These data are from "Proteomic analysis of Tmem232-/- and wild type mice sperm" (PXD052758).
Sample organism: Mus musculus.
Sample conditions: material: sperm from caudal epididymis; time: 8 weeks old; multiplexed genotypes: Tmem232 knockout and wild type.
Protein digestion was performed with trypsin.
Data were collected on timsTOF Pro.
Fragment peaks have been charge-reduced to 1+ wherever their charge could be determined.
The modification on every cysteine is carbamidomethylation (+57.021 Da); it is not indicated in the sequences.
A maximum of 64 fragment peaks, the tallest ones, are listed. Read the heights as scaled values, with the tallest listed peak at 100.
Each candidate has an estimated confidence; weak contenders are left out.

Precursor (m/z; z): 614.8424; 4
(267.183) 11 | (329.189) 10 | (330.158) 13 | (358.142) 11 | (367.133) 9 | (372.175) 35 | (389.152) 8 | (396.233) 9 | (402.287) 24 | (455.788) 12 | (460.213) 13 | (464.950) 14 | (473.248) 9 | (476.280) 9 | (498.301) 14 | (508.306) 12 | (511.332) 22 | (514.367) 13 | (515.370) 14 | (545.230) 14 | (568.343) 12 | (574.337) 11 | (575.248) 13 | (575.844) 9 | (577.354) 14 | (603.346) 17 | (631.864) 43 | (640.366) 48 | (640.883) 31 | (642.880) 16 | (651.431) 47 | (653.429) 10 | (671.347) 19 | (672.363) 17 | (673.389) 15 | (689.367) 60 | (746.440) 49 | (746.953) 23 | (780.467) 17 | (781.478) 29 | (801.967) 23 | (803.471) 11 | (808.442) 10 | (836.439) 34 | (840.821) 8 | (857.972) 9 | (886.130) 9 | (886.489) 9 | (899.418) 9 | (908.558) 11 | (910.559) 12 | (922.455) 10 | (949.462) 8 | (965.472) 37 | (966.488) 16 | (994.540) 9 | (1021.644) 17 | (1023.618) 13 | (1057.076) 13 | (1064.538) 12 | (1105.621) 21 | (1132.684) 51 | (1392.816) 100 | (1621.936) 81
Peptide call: KTVLCSFEVLEELKEHLLLR
Probability correct: 0.99
Runners-up: nothing close
Modifications: only the fixed ones
Precursor mass error: -4.2 ppm
Bonds covered: 12 of 19
Source protein: Cathepsin F (Ctsf, Q9R013)
Residues: 104-123
Species: Mus musculus
Matched peaks: y11 (1392.82), b6 (689.37), y9-H2O (1132.68), y12²⁺ (746.44), y10²⁺ (640.37), y5 (651.43), y10-NH3²⁺ (631.86), b8 (965.47), internal-LEE (372.18), b7 (836.44), y13-H2O²⁺ (801.97), y8²⁺ (511.33), b6-H2O (671.35), y8 (1021.64), y6 (780.47), y16³⁺ (672.36), y11³⁺ (464.95), y4 (514.37), b9 (1064.54), y7 (908.56), y9²⁺ (575.84)